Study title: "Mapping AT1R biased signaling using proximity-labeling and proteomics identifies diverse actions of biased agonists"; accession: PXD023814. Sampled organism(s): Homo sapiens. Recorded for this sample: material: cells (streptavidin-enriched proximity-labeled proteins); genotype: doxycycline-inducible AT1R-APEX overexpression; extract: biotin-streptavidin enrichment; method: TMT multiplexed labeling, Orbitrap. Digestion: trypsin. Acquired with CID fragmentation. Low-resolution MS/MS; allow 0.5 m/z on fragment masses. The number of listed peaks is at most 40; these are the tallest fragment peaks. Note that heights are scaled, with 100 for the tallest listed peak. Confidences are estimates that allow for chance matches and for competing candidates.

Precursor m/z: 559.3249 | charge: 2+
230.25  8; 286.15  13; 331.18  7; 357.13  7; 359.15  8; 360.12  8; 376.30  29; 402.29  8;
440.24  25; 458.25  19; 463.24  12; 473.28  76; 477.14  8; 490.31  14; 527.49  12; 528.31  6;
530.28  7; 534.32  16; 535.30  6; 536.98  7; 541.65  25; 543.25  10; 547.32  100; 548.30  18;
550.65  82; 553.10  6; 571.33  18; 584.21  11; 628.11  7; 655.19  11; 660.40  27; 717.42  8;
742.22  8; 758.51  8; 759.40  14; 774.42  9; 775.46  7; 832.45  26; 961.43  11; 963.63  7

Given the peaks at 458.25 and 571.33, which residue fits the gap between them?
The step is 113.08; leucine or isoleucine (L/I) has residue mass 113.08 and matches it.

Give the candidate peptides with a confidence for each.
1) TALGDIGNK(tmt), 99%

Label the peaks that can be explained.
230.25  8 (unknown); 286.15  13 (b3); 331.18  7 (y4^2); 357.13  7 (unknown); 359.15  8 (y1-17); 360.12  8 (unknown); 376.30  29 (y1); 402.29  8 (unknown);
440.24  25 (b5-18); 458.25  19 (b5); 463.24  12 (unknown); 473.28  76 (y7^2); 477.14  8 (unknown); 490.31  14 (y2); 527.49  12 (unknown); 528.31  6 (unknown);
530.28  7 (y3-17); 534.32  16 (unknown); 535.30  6 (unknown); 536.98  7 (unknown); 541.65  25 (unknown); 543.25  10 (a6); 547.32  100 (y3); 548.30  18 (y3 iso1);
550.65  82 (p-18^2); 553.10  6 (unknown); 571.33  18 (b6); 584.21  11 (unknown); 628.11  7 (unknown); 655.19  11 (unknown); 660.40  27 (y4); 717.42  8 (unknown);
742.22  8 (b8); 758.51  8 (unknown); 759.40  14 (unknown); 774.42  9 (unknown); 775.46  7 (unknown); 832.45  26 (y6); 961.43  11 (unknown); 963.63  7 (unknown)

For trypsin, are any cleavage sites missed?
No missed sites.

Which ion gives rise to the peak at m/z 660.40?
m/z 660.40 is y4: the last 4 residues (IGNK), charge 1+.